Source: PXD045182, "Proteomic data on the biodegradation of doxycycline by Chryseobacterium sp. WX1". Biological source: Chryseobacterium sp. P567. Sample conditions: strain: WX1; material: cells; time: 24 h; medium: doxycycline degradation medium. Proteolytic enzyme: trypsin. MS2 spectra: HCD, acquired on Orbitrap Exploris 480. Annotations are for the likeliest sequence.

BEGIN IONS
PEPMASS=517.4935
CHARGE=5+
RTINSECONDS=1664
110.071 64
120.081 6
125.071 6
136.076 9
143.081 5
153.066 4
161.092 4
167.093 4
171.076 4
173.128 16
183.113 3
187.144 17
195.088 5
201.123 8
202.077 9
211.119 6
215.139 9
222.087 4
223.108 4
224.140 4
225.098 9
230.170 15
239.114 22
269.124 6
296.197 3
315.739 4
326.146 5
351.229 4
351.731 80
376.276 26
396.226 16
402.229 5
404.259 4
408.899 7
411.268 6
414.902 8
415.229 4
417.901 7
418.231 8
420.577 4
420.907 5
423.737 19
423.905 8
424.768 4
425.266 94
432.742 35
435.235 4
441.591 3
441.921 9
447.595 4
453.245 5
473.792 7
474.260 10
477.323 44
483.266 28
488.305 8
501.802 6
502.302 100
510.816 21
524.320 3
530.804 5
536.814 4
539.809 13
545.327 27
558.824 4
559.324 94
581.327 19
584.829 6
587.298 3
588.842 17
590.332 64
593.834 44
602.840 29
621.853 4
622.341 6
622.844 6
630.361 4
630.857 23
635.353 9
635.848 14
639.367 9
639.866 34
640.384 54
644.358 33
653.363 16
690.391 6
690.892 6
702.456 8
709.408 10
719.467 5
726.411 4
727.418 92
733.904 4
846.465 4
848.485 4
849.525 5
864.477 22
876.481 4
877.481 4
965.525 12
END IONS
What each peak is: y1 (376.276), y2 (477.323), y3 (640.384), y4 (727.418), y5 (864.477), y5²⁺ (432.742), y6 (965.525), y6²⁺ (483.266), y7²⁺ (539.809), y8²⁺ (590.332), y9²⁺ (639.866), y10²⁺ (690.391), y11²⁺ (733.904), b2 (702.456), b2²⁺ (351.731), b3 (849.525), b3²⁺ (425.266), b4²⁺ (473.792), b5²⁺ (502.302), b6²⁺ (559.324), b7²⁺ (602.840), b8²⁺ (653.363), y4-H2O (709.408), y5-H2O (846.465), y5-H2O²⁺ (423.737), y6-H2O²⁺ (474.260), y7-H2O²⁺ (530.804), y8-H2O²⁺ (581.327), y9-H2O²⁺ (630.857), b7-H2O²⁺ (593.834), b8-H2O²⁺ (644.358), internal TV-CO (173.128), internal TV-H2O (183.113), internal TL-CO (187.144), internal TV (201.123), internal TH-CO (211.119), internal TL (215.139), internal HS (225.098), internal TH (239.114), internal PGN (269.124), internal THS (326.146), internal TLTH (453.245), immonium H (110.071), immonium F (120.081), immonium Y (136.076), whole tag (230.170), y10²⁺+i (690.892)
Peptide call: [TMT6plex]-K[TMT6plex]DFPGNSTVTLTHSYTK[TMT6plex]
Match confidence: 99%
PTMs: a TMT 6/10/11-plex tag on the N-terminus, a TMT 6/10/11-plex tag on K1 and a TMT 6/10/11-plex tag on K17
Formula: C108[13C]12H190N25[15N]3O34
Backbone bonds with an ion: 15 of 16